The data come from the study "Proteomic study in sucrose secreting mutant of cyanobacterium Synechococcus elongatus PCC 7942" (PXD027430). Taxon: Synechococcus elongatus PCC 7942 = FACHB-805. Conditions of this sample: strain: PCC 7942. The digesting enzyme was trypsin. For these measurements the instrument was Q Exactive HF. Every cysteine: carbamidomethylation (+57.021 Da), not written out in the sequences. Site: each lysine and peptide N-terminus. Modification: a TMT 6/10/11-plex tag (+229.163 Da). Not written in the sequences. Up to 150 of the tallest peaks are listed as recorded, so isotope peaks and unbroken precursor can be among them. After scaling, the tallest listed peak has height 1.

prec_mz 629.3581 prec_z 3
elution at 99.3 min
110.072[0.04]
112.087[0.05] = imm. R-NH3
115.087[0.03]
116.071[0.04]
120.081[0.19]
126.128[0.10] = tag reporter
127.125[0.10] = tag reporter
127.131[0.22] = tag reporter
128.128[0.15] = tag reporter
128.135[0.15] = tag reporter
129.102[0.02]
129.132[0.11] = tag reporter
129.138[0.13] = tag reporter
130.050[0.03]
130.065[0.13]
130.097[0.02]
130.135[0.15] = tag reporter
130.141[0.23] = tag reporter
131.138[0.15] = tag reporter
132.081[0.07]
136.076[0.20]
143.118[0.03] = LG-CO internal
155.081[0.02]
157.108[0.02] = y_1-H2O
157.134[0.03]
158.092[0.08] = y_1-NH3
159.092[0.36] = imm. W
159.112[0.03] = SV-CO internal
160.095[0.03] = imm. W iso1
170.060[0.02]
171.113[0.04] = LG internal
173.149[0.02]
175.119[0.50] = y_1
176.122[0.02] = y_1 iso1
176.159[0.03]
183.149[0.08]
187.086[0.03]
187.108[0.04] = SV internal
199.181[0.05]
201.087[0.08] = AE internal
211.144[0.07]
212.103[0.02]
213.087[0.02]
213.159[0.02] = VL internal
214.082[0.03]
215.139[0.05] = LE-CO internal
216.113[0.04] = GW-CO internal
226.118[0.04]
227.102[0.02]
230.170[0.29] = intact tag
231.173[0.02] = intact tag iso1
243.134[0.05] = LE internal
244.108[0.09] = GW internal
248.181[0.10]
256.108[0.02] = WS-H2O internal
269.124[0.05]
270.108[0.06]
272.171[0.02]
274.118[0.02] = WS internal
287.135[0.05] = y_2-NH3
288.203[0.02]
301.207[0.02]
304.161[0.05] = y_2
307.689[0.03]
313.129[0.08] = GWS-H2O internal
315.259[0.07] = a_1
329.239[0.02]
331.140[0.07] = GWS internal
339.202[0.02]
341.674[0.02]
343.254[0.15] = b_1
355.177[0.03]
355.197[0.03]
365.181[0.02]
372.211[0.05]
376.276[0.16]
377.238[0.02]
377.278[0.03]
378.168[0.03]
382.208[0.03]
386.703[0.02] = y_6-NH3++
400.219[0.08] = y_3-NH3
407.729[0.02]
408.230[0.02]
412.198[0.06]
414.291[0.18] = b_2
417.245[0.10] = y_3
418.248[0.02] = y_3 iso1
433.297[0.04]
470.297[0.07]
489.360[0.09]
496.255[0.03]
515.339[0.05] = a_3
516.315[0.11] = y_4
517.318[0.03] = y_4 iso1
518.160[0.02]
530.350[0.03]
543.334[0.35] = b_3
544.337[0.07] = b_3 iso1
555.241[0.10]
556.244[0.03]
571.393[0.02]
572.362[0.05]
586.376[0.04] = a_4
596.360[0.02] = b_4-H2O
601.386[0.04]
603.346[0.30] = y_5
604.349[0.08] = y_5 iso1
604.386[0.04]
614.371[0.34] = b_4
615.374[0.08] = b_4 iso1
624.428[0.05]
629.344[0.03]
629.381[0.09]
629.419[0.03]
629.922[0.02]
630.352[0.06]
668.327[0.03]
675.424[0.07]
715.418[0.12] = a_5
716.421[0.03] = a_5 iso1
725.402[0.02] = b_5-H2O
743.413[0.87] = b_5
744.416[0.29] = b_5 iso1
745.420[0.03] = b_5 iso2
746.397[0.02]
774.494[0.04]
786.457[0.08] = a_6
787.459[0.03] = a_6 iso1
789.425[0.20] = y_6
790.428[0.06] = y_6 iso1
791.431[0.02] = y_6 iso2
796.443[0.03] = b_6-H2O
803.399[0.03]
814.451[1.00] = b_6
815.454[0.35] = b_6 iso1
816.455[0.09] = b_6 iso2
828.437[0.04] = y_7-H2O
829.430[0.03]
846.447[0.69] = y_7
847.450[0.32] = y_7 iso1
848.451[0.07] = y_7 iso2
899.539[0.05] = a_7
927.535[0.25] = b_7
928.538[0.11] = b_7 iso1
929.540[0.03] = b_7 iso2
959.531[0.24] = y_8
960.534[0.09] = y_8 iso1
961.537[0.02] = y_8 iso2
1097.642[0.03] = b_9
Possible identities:
1) LAEAEALLGWSVLER - 99%
Modifications: only the fixed ones | Chemical formula: C83[13C]4H141N20[15N]O25 | Monoisotopic mass: 1885.0512 Da | Precursor error: +0.7 ppm | Backbone bonds with an ion: 14 of 14 | Protein: Malonyl CoA-acyl carrier protein transacylase (Synpcc7942_1456, Q31N83) | Order taken from the database: none